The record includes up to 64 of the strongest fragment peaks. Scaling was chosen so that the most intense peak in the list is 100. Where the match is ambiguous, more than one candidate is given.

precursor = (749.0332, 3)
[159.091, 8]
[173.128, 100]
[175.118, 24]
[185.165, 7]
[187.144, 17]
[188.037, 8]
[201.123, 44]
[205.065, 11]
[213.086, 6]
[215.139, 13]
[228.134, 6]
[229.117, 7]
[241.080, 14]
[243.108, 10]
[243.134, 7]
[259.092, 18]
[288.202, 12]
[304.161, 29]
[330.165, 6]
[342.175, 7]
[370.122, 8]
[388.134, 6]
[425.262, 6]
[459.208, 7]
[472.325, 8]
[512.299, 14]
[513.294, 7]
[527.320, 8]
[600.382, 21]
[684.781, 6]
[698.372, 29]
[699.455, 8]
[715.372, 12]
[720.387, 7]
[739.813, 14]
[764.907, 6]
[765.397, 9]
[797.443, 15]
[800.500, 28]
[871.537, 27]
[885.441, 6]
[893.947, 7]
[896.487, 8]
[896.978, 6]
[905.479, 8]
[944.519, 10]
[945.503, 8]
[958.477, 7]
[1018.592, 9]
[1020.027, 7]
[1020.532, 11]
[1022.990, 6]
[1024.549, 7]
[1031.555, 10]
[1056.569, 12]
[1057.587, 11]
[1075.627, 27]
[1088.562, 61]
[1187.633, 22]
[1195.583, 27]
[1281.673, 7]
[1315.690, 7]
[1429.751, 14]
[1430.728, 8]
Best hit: SLEEEEVNQVGSFVWSHLR
Probability: 99%
Matched intensity: 58%
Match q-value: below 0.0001
Precursor neutral mass: 2244.078 Da
Residues the ladder does not order: S1-L2
Peak assignments:
ion	m/z
a2	173.128
y9	1088.562
b2	201.123
y5	698.372
y1	175.118
y10	1187.633
int. EE	259.092
y6	797.443
y12	1429.751
int. EE-H2O	241.080
y4	512.299
int. LE-CO	215.139
y2	288.202
y12^2+	715.372
int. NQ	243.108
y8	1031.555
y7	944.519
W immonium	159.091
int. EEE-H2O	370.122
y16^2+	958.477
int. LE	243.134
int. VNQ	342.175
y15^2+	893.947
y11	1315.690
b4	459.208
int. EV	229.117
y3	425.262
b3	330.165
int. QV	228.134
y13^2+	764.907
int. EEE	388.134
y15-NH3^2+	885.441
y17^2+	1022.990

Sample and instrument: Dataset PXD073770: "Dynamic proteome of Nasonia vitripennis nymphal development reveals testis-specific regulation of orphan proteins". The biological source of the sample is Nasonia vitripennis. Digestion protease: trypsin. Instrument used: Q Exactive HF.